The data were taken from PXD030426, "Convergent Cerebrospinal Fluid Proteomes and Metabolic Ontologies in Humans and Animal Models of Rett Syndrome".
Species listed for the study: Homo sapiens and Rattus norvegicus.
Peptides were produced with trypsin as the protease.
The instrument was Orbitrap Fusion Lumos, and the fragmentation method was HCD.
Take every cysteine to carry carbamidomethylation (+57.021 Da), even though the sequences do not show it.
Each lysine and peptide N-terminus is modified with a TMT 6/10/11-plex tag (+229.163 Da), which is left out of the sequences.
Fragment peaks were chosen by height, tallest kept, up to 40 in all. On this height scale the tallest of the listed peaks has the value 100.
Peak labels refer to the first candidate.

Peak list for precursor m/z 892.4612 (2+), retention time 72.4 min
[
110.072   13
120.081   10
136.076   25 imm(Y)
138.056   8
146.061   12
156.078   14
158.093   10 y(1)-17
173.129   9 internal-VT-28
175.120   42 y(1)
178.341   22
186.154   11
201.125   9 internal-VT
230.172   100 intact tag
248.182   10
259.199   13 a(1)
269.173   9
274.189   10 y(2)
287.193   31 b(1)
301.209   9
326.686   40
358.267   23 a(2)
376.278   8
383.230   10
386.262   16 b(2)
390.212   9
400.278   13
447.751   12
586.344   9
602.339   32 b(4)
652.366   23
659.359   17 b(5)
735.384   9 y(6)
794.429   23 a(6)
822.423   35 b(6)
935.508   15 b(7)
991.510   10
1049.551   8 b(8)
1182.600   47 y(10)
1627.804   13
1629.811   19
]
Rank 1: GVTDGYLNSLCTVR
Certainty: near certain
Could also be: none
Monoisotopic mass: 1782.9137 Da
Mass error: -3.3 ppm
Intensity explained: 63%
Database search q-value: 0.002
Protein: Desmoplakin (DSP, P15924)
Location: 758-771
Peptide ends: one end was not made by the enzyme